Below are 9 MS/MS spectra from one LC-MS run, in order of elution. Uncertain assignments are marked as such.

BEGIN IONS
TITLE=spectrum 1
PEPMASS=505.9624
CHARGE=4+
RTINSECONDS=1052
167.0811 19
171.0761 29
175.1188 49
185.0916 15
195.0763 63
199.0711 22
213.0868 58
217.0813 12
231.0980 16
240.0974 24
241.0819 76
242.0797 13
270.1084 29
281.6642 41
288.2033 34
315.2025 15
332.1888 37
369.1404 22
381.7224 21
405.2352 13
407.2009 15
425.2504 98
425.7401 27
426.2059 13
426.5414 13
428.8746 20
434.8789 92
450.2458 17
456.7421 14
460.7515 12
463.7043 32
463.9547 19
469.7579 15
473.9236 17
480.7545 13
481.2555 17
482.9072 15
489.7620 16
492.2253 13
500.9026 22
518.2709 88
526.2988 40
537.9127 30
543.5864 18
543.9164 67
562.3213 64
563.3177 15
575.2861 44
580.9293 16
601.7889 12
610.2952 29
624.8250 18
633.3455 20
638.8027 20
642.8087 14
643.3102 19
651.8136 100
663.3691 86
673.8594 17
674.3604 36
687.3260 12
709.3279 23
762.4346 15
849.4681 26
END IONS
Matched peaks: 175.1188 [y1]; 231.0980 [a2]; 241.0819 [b2-H2O]; 281.6642 [y4^2]; 288.2033 [y2]; 332.1888 [y5^2]; 369.1404 [b3-H2O]; 381.7224 [y6^2]; 480.7545 [y8-H2O^2]; 489.7620 [y8^2]; 518.2709 [y9^2]; 562.3213 [y4]; 610.2952 [y11-H3PO4^2]; 663.3691 [y5]; 762.4346 [y6]; 849.4681 [y7]
Rank 1: EEQTDTS(ph)DGESVTHHIR
Est. probability: 0.85
Other contenders: EEQTDT(ph)SDGESVTHHIR, probability 0.10
Residues the ladder does not order: E1-D8

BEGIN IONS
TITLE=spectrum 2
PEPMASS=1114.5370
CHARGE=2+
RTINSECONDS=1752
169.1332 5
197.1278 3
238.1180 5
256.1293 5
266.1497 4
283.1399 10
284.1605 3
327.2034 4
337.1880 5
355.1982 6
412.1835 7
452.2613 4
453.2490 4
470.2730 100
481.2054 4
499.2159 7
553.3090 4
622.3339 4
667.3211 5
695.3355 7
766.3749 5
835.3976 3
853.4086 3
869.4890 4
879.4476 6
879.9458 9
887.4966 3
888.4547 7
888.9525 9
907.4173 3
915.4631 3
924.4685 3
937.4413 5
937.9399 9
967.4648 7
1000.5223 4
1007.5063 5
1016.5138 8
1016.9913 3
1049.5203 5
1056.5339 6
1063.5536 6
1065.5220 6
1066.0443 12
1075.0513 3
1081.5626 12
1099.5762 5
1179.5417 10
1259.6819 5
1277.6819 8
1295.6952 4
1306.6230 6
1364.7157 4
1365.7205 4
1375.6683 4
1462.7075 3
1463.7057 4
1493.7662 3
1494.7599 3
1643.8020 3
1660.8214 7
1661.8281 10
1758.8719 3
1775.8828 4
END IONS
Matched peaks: 169.1332 [a2]; 197.1278 [b2]; 238.1180 [int PSA-H2O]; 256.1293 [int PSA]; 266.1497 [b3-H2O]; 283.1399 [int PGQ]; 284.1605 [b3]; 327.2034 [a4]; 337.1880 [b4-H2O]; 355.1982 [b4]; 412.1835 [int PGQE]; 452.2613 [y4-H2O]; 453.2490 [y4-NH3]; 470.2730 [y4]; 499.2159 [int PGQES]; 553.3090 [y5-H3PO4]; 766.3749 [b8]; 835.3976 [b9-H2O]; 853.4086 [b9]; 869.4890 [y8-H3PO4]; 879.4476 [b18-H3PO4^2]; 879.9458 [b18-H3PO4^2+i]; 888.4547 [y17-H3PO4^2]; 888.9525 [y17-H3PO4^2+i]; 937.4413 [y17^2]; 937.9399 [y17^2+i]; 967.4648 [y8]; 1049.5203 [b11]; 1081.5626 [y10-H3PO4]; 1179.5417 [y10]; 1277.6819 [y12-H3PO4]; 1364.7157 [y13-H3PO4]; 1365.7205 [y13-H3PO4+i]; 1375.6683 [y12]; 1462.7075 [y13]; 1463.7057 [y13+i]; 1493.7662 [y14-H3PO4]; 1494.7599 [y14-H3PO4+i]; 1660.8214 [b17-H3PO4]; 1661.8281 [b17-H3PO4+i]; 1775.8828 [y17-H3PO4]
Rank 1: VPSAPGQESPVPDTKST(ph)PPTR
Est. probability: 0.90
Residues the ladder does not order: V1-P2, P5-E8, P10-V11, P12-D13, T14-T17, P18-R21

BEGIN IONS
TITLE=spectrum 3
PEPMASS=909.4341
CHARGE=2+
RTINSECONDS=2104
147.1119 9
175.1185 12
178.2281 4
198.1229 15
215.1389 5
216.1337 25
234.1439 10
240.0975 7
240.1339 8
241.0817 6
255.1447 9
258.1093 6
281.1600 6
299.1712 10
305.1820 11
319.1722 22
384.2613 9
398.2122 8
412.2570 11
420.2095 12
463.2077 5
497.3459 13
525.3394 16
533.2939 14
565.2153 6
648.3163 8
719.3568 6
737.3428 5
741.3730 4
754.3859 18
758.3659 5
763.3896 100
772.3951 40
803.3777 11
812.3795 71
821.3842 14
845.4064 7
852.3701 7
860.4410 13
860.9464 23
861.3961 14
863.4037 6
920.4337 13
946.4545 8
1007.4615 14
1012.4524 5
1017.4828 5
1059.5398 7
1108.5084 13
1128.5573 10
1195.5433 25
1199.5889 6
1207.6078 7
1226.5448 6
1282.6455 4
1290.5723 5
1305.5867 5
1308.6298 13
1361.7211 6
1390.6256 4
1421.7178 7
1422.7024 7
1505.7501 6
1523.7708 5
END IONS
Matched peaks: 147.1119 [y1]; 198.1229 [b2-H3PO4]; 216.1337 [y2-H2O]; 234.1439 [y2]; 299.1712 [b3-H3PO4]; 305.1820 [y3]; 412.2570 [b4-H3PO4]; 420.2095 [y4]; 525.3394 [b5-H3PO4]; 533.2939 [y5]; 648.3163 [y6]; 719.3568 [y7]; 845.4064 [y9-H2O]; 860.4410 [prec-H3PO4^2]; 860.9464 [prec-H3PO4^2+i]; 863.4037 [y9]; 920.4337 [y10]; 1007.4615 [y11]; 1108.5084 [y12]; 1195.5433 [y13]; 1308.6298 [y14]; 1421.7178 [y15]; 1505.7501 [y16-NH3]
Rank 1: S(ph)KTLLSTSGGSADIDASK
Est. probability: 0.85
Other contenders: SKT(ph)LLSTSGGSADIDASK, probability 0.15
Residues the ladder does not order: S1-T3, G10-S11

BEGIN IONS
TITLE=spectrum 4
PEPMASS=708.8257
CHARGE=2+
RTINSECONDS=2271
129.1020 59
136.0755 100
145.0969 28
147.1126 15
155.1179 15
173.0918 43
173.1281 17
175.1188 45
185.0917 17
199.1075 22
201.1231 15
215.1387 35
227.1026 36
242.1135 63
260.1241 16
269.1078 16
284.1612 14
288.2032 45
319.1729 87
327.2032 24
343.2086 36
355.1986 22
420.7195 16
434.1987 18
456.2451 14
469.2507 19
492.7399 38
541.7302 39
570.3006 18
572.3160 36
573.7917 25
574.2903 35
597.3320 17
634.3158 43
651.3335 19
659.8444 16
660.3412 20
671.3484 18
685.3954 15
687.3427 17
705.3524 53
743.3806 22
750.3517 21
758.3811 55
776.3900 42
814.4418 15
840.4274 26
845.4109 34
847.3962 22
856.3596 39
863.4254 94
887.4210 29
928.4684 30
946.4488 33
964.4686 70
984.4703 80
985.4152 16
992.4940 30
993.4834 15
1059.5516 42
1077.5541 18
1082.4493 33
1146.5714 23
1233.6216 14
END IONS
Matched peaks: 145.0969 [a2]; 173.0918 [b2]; 173.1281 [int SI-CO]; 175.1188 [y1]; 201.1231 [int SI]; 215.1387 [int LT]; 242.1135 [b3-H3PO4]; 260.1241 [int TSA]; 319.1729 [y3]; 355.1986 [b4-H3PO4]; 434.1987 [y4]; 456.2451 [b5-H3PO4]; 573.7917 [y12-H3PO4^2]; 634.3158 [y6]; 687.3427 [y7-H2O]; 705.3524 [y7]; 758.3811 [y8-H2O]; 776.3900 [y8]; 845.4109 [y9-H2O]; 863.4254 [y9]; 964.4686 [y10]; 1059.5516 [y11-H2O]; 1077.5541 [y11]; 1146.5714 [y12-H3PO4]
Rank 1: TAS(ph)LTSAASIDGSR
Est. probability: 0.95
Residues the ladder does not order: T1-A2, S9-I10, G12-S13

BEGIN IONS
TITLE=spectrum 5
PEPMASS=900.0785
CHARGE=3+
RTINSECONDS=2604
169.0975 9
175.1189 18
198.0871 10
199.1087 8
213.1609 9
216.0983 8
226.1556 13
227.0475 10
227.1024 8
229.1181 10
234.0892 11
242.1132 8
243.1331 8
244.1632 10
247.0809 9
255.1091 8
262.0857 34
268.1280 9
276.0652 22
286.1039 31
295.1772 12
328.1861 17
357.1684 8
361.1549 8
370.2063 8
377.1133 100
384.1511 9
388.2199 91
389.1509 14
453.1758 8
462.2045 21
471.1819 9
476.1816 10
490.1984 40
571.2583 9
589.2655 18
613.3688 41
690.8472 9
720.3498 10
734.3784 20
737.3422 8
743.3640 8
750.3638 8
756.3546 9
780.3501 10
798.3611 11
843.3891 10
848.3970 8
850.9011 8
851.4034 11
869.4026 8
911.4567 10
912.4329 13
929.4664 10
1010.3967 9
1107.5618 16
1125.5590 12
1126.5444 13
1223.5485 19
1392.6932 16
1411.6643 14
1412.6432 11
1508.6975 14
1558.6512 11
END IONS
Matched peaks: 198.0871 [int SQ-H2O]; 199.1087 [int PT]; 213.1609 [int IV]; 216.0983 [int SQ]; 226.1556 [int PK]; 229.1181 [int DI]; 234.0892 [a2]; 242.1132 [int PGS]; 243.1331 [int IE]; 262.0857 [b2]; 276.0652 [int C(cam)D]; 328.1861 [int DIV]; 370.2063 [y4-H2O]; 377.1133 [b3]; 388.2199 [y4]; 389.1509 [int C(cam)DI]; 462.2045 [a4]; 490.1984 [b4]; 571.2583 [b5-H2O]; 589.2655 [b5]; 613.3688 [y6]; 798.3611 [y15^2]; 1010.3967 [y9-NH3]; 1223.5485 [y11]; 1508.6975 [y14]
Rank 1: TC(cam)DIVIEGSQSPTSPVC(cam)SS(ph)PKPGSK
Est. probability: 0.75
Other contenders: TC(cam)DIVIEGSQSPTSPVC(cam)S(ph)SPKPGSK, probability 0.15

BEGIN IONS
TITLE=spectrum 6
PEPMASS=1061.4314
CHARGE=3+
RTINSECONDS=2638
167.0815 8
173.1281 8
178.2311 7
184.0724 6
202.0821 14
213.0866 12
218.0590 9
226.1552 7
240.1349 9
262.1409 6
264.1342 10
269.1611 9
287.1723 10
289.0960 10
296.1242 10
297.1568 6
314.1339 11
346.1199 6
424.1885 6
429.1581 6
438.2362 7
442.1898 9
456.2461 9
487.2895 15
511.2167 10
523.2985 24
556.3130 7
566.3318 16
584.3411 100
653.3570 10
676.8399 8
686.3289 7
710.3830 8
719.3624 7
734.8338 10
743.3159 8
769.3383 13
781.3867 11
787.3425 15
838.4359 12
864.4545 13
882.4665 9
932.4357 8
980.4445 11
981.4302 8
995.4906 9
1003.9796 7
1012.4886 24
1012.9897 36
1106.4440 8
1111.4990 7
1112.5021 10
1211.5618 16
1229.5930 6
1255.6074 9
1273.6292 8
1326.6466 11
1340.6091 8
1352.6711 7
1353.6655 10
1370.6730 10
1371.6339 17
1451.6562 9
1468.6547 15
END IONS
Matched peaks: 184.0724 [b3-H2O]; 202.0821 [b3]; 262.1409 [y2]; 296.1242 [int TDP-H2O]; 297.1568 [b4-H2O]; 314.1339 [int TDP]; 346.1199 [int GC(cam)Q]; 438.2362 [int PPKD]; 487.2895 [y4]; 566.3318 [y5-H2O]; 584.3411 [y5]; 653.3570 [y6-H3PO4]; 734.8338 [y13^2]; 743.3159 [b8-H2O]; 769.3383 [y14-H3PO4^2]; 882.4665 [y9-H3PO4]; 980.4445 [y9]; 1106.4440 [b11]; 1111.4990 [y10]; 1273.6292 [y12-H3PO4]; 1370.6730 [y13-H3PO4]; 1468.6547 [y13]
Rank 1: GGSLGC(cam)QTETDPDTQS(ph)PPYMGATS(ph)PPKDK
Est. probability: 0.85
Residues the ladder does not order: G1-S3, L4-D11, P12-S16, P17-Y19, G21-S24, P26-K27, D28-K29

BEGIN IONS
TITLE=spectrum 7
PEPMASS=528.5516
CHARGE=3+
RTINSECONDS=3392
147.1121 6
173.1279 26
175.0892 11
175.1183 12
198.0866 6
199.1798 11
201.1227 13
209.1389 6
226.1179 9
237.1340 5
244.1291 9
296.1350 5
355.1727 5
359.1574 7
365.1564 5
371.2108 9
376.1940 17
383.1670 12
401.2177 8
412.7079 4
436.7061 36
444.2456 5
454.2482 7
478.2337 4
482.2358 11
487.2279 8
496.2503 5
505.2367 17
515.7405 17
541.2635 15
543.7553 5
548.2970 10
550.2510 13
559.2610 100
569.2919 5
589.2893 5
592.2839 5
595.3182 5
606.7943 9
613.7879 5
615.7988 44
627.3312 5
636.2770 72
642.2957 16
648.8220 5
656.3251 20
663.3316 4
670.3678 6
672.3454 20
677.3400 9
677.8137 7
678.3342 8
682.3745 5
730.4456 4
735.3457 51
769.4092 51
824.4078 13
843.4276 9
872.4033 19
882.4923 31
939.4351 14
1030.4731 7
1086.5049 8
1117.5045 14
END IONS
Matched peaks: 175.0892 [a2]; 175.1183 [y1]; 412.7079 [y6^2]; 543.7553 [y8^2]; 548.2970 [y4]; 613.7879 [y10-H3PO4^2]; 642.2957 [y11-H3PO4^2]; 677.3400 [y5]; 677.8137 [y12-H3PO4^2]; 824.4078 [y6]; 939.4351 [y7]; 1086.5049 [y8]
Rank 1: MAGS(ph)AFDFENMKR
Est. probability: 0.90
Residues the ladder does not order: M1-A5, N10-K12
Likely interfering peptide: SLDKDPLLLSGTHVMEGSGR/4 at m/z 528.77, with 201.1227 [b2]; 376.1940 [y4]; 444.2456 [b4]; 505.2367 [y5]; 636.2770 [y6]; 656.3251 [b6]; 735.3457 [y7]; 769.4092 [b7]; 872.4033 [y8]; 882.4923 [b8]; 1030.4731 [y10]; 1117.5045 [y11]

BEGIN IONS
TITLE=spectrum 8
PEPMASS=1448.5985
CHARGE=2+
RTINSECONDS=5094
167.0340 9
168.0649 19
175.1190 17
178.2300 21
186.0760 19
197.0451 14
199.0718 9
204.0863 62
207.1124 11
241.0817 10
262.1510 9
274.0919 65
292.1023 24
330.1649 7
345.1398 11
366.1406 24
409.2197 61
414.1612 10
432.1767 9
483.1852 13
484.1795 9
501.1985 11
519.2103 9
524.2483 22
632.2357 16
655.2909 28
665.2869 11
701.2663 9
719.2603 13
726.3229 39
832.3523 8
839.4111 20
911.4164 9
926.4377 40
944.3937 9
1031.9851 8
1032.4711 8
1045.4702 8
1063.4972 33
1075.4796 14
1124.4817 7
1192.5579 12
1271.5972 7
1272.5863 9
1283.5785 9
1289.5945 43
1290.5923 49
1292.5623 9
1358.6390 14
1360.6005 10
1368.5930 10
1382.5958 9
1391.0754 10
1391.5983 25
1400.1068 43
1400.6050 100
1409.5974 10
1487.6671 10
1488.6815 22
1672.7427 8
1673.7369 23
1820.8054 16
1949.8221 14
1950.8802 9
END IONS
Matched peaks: 175.1190 [y1]; 199.0718 [b2-H2O]; 262.1510 [y2]; 330.1649 [int SIE]; 345.1398 [b3]; 409.2197 [y3]; 414.1612 [b4-H2O]; 432.1767 [b4]; 501.1985 [b5-H2O]; 519.2103 [b5]; 524.2483 [y4]; 632.2357 [b6-H2O]; 655.2909 [y5]; 719.2603 [b7-H2O]; 726.3229 [y6]; 832.3523 [b8-H2O]; 839.4111 [y7]; 926.4377 [y8]; 1045.4702 [y9-H2O]; 1063.4972 [y9]; 1192.5579 [y10]; 1271.5972 [y11-H2O]; 1272.5863 [y11-NH3]; 1289.5945 [y11]; 1290.5923 [y11+i]; 1358.6390 [y12-H3PO4]; 1487.6671 [y13-H3PO4]; 1672.7427 [y15-H3PO4]
Rank 1: SEQSSMSIEFGQES(ph)PEHSLAMDFSR
Est. probability: 0.99
Residues the ladder does not order: S1-Q3, M6-S14

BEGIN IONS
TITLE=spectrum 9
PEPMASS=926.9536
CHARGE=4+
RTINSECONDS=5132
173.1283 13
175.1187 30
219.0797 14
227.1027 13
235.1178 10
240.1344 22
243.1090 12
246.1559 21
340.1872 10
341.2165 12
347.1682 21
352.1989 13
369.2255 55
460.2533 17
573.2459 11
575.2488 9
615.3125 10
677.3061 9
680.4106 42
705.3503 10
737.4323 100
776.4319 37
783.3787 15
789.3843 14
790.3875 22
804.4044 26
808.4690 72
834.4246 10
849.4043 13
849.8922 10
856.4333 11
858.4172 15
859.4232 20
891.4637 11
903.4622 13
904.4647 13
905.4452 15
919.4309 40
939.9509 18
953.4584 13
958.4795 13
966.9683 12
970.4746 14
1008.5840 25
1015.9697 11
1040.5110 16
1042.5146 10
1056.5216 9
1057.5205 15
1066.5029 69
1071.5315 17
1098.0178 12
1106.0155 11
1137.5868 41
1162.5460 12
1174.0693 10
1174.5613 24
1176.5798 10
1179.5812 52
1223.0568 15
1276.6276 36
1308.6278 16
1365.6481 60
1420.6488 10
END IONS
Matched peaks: 175.1187 [y1]; 352.1989 [y3-NH3]; 369.2255 [y3]; 680.4106 [y6]; 737.4323 [y7]; 808.4690 [y8]; 966.9683 [b19-H3PO4^2]; 1008.5840 [y10]; 1071.5315 [b11-H3PO4]; 1223.0568 [b23-H2O^2]
Rank 1: S(ph)AEKELSSAVSPPNLHSDTPTFSYASLAGPTIPPR
Est. probability: 0.20
Other contenders: SAEKELSSAVSPPNLHSDTPTFSY(ph)ASLAGPTIPPR, probability 0.15; SAEKELSSAVS(ph)PPNLHSDTPTFSYASLAGPTIPPR, probability 0.05; SAEKELS(ph)SAVSPPNLHSDTPTFSYASLAGPTIPPR, probability 0.05
Likely interfering peptide: DMNQGELFDC(cam)ALLGDR/2 at m/z 927.41, with 347.1682 [y3]; 460.2533 [y4]; 804.4044 [y7]; 919.4309 [y8]; 1066.5029 [y9]; 1179.5812 [y10]; 1308.6278 [y11]; 1365.6481 [y12]

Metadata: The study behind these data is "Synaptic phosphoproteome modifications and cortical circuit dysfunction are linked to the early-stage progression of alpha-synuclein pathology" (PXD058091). The biological material was derived from Mus musculus. Sample conditions: strain: C57; material: sensorimotor cortex homogenate; treatment: alpha-synuclein preformed fibrils; time: 3 months post-injection; extract: phosphopeptide enrichment (PolyMAC). Peptides were produced with trypsin as the protease. For these measurements the instrument was Orbitrap Fusion Lumos and fragmentation was done by HCD.